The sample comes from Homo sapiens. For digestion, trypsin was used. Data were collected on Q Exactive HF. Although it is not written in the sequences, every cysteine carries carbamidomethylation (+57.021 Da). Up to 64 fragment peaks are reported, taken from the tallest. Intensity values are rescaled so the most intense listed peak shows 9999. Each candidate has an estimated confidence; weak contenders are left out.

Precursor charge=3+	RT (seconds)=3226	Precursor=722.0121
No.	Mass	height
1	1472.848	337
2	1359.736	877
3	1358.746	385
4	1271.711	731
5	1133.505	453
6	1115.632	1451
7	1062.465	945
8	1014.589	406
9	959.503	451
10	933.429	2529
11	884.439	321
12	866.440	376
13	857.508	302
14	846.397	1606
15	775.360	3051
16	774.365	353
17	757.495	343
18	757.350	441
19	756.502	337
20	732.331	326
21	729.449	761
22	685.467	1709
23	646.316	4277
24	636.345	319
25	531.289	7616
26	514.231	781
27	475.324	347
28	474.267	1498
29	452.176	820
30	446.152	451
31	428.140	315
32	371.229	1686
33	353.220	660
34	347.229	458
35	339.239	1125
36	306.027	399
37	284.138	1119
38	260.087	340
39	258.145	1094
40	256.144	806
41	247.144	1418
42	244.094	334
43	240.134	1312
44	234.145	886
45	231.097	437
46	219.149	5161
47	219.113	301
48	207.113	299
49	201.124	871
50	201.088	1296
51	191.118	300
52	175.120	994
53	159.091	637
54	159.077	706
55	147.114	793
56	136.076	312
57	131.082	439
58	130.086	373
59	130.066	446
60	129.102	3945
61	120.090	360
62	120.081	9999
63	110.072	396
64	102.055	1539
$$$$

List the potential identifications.
EKLPWTEFAESAEDGPTTR (near certain)

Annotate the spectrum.
a1 = 102.06, imm F = 120.08, SA-CO internal = 131.08, SA internal = 159.08, imm W = 159.09, y1 = 175.12, FA-CO internal = 191.12, AE internal = 201.09, FA internal = 219.11, TE internal = 231.10, b2-H2O = 240.13, PW-CO internal = 256.14, b2 = 258.15, PW internal = 284.14, KLP internal = 339.24, b3-H2O = 353.22, b3 = 371.23, y4 = 474.27, PWTE internal = 514.23, y5 = 531.29, b5-H2O = 636.35, y6 = 646.32, PWTEFA internal = 732.33, y7-H2O = 757.35, y7 = 775.36, y8 = 846.40, b7-H2O = 866.44, y9 = 933.43, y10 = 1062.47, y11 = 1133.51

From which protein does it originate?
Beta-ureidopropionase (UPB1, Q9UBR1), residues 131 to 149.

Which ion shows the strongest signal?
For m/z 120.081, the assignment is imm F: the immonium ion of phenylalanine.

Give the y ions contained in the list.
y1, y4, y5, y6, y7, y8, y9, y10 and y11.